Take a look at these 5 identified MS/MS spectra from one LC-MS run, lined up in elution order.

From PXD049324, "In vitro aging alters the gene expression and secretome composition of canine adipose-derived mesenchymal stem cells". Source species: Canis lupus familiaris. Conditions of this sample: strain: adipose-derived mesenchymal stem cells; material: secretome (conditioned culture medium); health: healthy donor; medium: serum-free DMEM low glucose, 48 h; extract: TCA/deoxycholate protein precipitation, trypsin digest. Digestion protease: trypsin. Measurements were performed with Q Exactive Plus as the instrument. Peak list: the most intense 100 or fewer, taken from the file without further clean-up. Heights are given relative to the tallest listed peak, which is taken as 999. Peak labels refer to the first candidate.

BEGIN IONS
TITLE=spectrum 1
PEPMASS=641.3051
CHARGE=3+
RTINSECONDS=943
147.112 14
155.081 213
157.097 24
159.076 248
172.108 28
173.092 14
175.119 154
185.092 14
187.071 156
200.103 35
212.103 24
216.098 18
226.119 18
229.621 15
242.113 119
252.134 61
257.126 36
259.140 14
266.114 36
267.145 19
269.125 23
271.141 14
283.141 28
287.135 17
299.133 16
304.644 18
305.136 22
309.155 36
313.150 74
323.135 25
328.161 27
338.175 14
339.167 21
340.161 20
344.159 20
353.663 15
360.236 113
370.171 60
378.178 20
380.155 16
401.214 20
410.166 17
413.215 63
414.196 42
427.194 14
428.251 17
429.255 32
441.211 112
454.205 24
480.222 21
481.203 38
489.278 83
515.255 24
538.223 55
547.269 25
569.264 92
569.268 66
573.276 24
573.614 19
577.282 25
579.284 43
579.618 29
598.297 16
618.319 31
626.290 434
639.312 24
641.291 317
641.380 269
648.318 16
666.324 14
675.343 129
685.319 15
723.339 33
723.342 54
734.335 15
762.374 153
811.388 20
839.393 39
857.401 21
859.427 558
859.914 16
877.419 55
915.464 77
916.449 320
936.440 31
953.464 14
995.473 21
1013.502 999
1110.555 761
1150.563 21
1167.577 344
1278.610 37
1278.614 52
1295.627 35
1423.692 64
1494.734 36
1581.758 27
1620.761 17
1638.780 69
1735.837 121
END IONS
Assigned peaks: 175.119 = y1 +R | 360.236 = y3 +GK | 489.278 = y4 +E | 618.319 = y5 +E | 675.343 = y6 +G | 338.175 = y6++ | 762.374 = y7 +S | 859.427 = y8 +P | 916.449 = y9 +G | 1013.502 = y10 +P | 1110.555 = y11 +P | 1167.577 = y12 +G | 1295.627 = y13 +Q | 648.318 = y13++ | 1423.692 = y15 +GA | 1494.734 = y16 +A | 1581.758 = y17 +S | 1638.780 = y18 +G | 1735.837 = y19 +P | 579.284 = y19+++ | 187.071 = b2 +GE | 172.108 = y3-NH3++ | 547.269 = y11-NH3++ | 1278.610 = y13-NH3 | 639.312 = y13-H2O++ | 1620.761 = y18-H2O | 811.388 = y18-NH3++ | 859.914 = y19-NH3++ | 266.114 = b3-H2O | 323.135 = b4-H2O | 410.166 = b5-H2O | 481.203 = b6-H2O | 538.223 = b7-H2O | 159.076 = a2 | 155.081 = internal PG | 157.097 = internal PS-CO | 185.092 = internal PS | 200.103 = internal AQ | 216.098 = internal GSA | 242.113 = internal PGS | 252.134 = internal GPP | 257.126 = internal GAQ | 283.141 = internal QGP | 287.135 = internal SAGA | 299.133 = internal GPSG | 309.155 = internal GPPG | 313.150 = internal PGSA | 328.161 = internal AGAQ | 339.167 = internal PGPS | 370.171 = internal PGSAG | 441.211 = internal PGSAGA | 579.618 = y19+++ isotope
Leading candidate: GEPGSAGAQGPPGPSGEEGKR - firm

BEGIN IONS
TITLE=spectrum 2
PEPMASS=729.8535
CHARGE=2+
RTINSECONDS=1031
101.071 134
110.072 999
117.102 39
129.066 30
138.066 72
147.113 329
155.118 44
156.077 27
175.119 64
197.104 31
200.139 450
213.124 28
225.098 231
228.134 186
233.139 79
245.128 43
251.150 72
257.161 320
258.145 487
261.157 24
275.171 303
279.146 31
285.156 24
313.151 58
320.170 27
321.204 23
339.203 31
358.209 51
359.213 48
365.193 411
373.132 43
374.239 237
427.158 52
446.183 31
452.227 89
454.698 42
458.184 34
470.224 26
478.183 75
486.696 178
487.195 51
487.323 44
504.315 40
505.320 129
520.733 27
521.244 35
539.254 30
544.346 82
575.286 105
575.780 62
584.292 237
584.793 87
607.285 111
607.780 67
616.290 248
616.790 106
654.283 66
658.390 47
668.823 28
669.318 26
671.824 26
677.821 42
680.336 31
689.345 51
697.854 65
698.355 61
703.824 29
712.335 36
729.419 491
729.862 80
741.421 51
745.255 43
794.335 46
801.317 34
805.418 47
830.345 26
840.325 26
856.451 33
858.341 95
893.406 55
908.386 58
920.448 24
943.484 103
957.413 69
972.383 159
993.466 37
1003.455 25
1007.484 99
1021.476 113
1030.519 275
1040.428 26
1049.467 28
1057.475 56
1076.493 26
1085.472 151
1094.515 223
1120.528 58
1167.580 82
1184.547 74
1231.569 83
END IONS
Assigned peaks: 147.113 = y1 +K | 275.171 = y2 +Q | 374.239 = y3 +V | 487.323 = y4 +L | 544.346 = y5 +G | 658.390 = y6 +N | 805.418 = y7 +M[+15.9949] | 920.448 = y8 +D | 1007.484 = y9 +S | 1094.515 = y10 +S | 1231.569 = y11 +H | 616.290 = y11++ | 228.134 = b2 +NL | 365.193 = b3 +H | 452.227 = b4 +S | 539.254 = b5 +S | 654.283 = b6 +D | 801.317 = b7 +M[+15.9949] | 458.184 = b8++ +N | 972.383 = b9 +G | 486.696 = b9++ | 1085.472 = b10 +L | 1184.547 = b11 +V | 257.161 = y2-H2O | 258.145 = y2-NH3 | 741.421 = y7-CH4SO | 856.451 = y8-CH4SO | 943.484 = y9-CH4SO | 1030.519 = y10-CH4SO | 1076.493 = y10-H2O | 1167.580 = y11-CH4SO | 584.292 = y11-CH4SO++ | 607.285 = y11-H2O++ | 521.244 = b5-H2O | 908.386 = b9-CH4SO | 478.183 = b9-NH3++ | 1021.476 = b10-CH4SO | 200.139 = a2 | 1057.475 = a10 | 697.854 = precursor-CH4SO++ | 197.104 = internal HS-CO | 225.098 = internal HS | 251.150 = internal LH | 285.156 = internal NGL | 427.158 = internal HSSD | 101.071 = Q immonium | 110.072 = H immonium | 487.195 = b9++ isotope | 584.793 = y11-CH4SO++ isotope | 616.790 = y11++ isotope | 698.355 = precursor-CH4SO++ isotope
Leading candidate: NLHSSDM[+15.9949]NGLVQK - firm

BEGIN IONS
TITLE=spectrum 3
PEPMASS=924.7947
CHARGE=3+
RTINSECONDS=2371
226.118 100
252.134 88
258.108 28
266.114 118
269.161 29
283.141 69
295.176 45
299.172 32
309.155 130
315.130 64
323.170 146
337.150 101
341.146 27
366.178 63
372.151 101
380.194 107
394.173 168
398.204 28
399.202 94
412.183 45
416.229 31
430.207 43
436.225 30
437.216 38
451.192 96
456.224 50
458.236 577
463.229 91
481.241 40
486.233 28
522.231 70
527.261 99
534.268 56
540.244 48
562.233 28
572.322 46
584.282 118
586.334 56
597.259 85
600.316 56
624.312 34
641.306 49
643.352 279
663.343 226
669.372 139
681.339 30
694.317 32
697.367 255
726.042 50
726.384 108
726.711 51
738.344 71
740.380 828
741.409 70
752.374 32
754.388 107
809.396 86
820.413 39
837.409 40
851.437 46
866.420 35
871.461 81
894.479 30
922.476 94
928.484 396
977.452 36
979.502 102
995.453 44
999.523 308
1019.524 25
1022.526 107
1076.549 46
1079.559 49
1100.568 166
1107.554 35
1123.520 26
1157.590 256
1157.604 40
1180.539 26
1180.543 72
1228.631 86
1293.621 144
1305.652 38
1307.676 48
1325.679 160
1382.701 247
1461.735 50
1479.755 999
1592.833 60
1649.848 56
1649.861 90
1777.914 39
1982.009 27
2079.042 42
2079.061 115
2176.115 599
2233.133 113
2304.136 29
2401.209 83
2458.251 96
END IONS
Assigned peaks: 458.236 = y4 | 586.334 = y5 +K | 643.352 = y6 +G | 871.461 = y8 +EV | 928.484 = y9 +G | 999.523 = y10 +A | 1100.568 = y11 +T | 1157.590 = y12 +G | 1228.631 = y13 +A | 1325.679 = y14 +P | 663.343 = y14++ | 1382.701 = y15 +G | 1479.755 = y16 +P | 740.380 = y16++ | 1592.833 = y17 +L | 1649.861 = y18 +G | 1777.914 = y19 +Q | 1982.009 = y21 +GF | 2079.061 = y22 +P | 2176.115 = y23 +P | 2233.133 = y24 +G | 2401.209 = y26 +PA | 2458.251 = y27 +G | 315.130 = b3 +GEQ | 372.151 = b4 +G | 540.244 = b6 +PA | 597.259 = b7 +G | 694.317 = b8 +P | 995.453 = b11 +PGF | 1123.520 = b12 +Q | 1180.539 = b13 +G | 1293.621 = b14 +L | 1307.676 = y14-H2O | 1461.735 = y16-H2O | 1079.559 = y23-H2O++ | 451.192 = b5-H2O | 522.231 = b6-H2O | 977.452 = b11-H2O | 226.118 = internal GPA | 252.134 = internal GPP | 258.108 = internal EQ | 283.141 = internal QGP | 299.172 = internal QGL | 309.155 = internal GPPG | 323.170 = internal PAGP | 380.194 = internal PGPAG | 398.204 = internal PAGTA | 399.202 = internal PPGF | 412.183 = internal EQGP | 430.207 = internal PGFQ | 481.241 = internal PGPAGT | 527.261 = internal PPGFQ | 584.282 = internal PPGFQG | 600.316 = internal PGFQGL
Leading candidate: GEQGPAGPPGFQGLPGPAGTAGEVGKPGER - firm

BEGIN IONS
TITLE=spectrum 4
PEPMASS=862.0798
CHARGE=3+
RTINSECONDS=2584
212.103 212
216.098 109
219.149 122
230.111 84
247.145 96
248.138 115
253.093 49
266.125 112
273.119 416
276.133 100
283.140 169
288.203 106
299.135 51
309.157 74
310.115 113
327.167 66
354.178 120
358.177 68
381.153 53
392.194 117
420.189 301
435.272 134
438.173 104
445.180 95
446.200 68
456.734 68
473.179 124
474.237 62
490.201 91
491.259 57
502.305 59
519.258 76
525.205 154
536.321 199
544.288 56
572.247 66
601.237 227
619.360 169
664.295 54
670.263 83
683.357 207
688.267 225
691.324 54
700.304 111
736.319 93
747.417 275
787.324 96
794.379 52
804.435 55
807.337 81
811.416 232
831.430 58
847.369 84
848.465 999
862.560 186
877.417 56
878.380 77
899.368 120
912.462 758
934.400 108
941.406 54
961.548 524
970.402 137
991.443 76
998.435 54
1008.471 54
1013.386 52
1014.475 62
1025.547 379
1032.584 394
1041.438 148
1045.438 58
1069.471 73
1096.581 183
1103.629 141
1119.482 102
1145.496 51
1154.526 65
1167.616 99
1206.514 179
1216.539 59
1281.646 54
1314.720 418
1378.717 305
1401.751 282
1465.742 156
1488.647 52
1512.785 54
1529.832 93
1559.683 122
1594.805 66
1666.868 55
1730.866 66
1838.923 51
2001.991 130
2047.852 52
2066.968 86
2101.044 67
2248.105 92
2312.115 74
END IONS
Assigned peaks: 288.203 = y2 +LR | 435.272 = y3 +F | 536.321 = y4 +T | 683.357 = y5 +M[+15.9949] | 811.416 = y6 +Q | 912.462 = y7 +T | 456.734 = y7++ | 1025.547 = y8 +I | 1096.581 = y9 +A | 1167.616 = y10 +A | 1281.646 = y11 +N | 1378.717 = y12 +P | 1465.742 = y13 +S | 1730.866 = y15 +HQ | 2312.115 = y20 | 273.119 = b3 +GSQ | 420.189 = b4 +F | 519.258 = b5 +V | 1119.482 = b10 | 1206.514 = b11 +S | 1488.647 = b14 +PNA | 1559.683 = b15 +A | 619.360 = y5-CH4SO | 747.417 = y6-CH4SO | 794.379 = y6-NH3 | 848.465 = y7-CH4SO | 961.548 = y8-CH4SO | 1032.584 = y9-CH4SO | 1103.629 = y10-CH4SO | 1314.720 = y12-CH4SO | 1401.751 = y13-CH4SO | 1666.868 = y15-CH4SO | 1838.923 = y17-CH4SO | 2001.991 = y18-CH4SO | 2101.044 = y19-CH4SO | 2248.105 = y20-CH4SO | 700.304 = b13-H2O++ | 736.319 = b14-NH3++ | 392.194 = a4 | 491.259 = a5 | 283.140 = internal PNA | 299.135 = internal SPN | 310.115 = internal GDH | 354.178 = internal PNAA | 381.153 = internal DHQ | 438.173 = internal GDHQ | 473.179 = internal YGDH
Leading candidate: GSQFVYGDHQSPNAAITQM[+15.9949]TFLR - firm

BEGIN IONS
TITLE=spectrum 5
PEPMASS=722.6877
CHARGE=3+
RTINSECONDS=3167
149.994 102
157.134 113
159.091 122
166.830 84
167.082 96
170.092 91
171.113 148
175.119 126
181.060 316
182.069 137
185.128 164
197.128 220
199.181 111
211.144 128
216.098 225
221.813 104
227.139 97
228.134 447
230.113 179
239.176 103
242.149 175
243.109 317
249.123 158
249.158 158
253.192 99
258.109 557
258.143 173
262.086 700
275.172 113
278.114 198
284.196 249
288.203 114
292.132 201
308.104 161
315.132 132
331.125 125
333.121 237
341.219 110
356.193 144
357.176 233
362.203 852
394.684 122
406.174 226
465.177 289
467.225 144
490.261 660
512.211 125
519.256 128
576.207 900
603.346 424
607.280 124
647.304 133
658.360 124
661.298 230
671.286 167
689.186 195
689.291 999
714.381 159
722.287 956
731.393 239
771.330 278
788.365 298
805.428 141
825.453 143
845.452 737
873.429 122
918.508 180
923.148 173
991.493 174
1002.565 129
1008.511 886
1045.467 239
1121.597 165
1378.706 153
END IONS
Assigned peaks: 275.172 = y2 +QK | 362.203 = y3 +S | 490.261 = y4 +Q | 603.346 = y5 +I | 845.452 = y7 +NQ | 1008.511 = y8 +Y | 1121.597 = y9 +I | 1378.706 = y11 +QE | 262.086 = b2 +NM[+15.9949] | 333.121 = b3 +A | 576.207 = b5 +DQ | 689.291 = b6 +I | 788.365 = b7 +V | 1045.467 = b9 +QE | 258.143 = y2-NH3 | 714.381 = y6-NH3 | 991.493 = y8-NH3 | 512.211 = b5-CH4SO | 671.286 = b6-H2O | 771.330 = b7-NH3 | 661.298 = a6 | 216.098 = internal QS | 228.134 = internal VQ | 230.113 = internal QE-CO | 242.149 = internal QI | 243.109 = internal NQ | 258.109 = internal QE | 278.114 = internal YN | 315.132 = internal ADQ | 341.219 = internal QIV | 356.193 = internal NQI | 357.176 = internal DQI | 406.174 = internal YNQ | 519.256 = internal IYNQ
Leading candidate: NM[+15.9949]ADQIVQEIYNQIQSQK - firm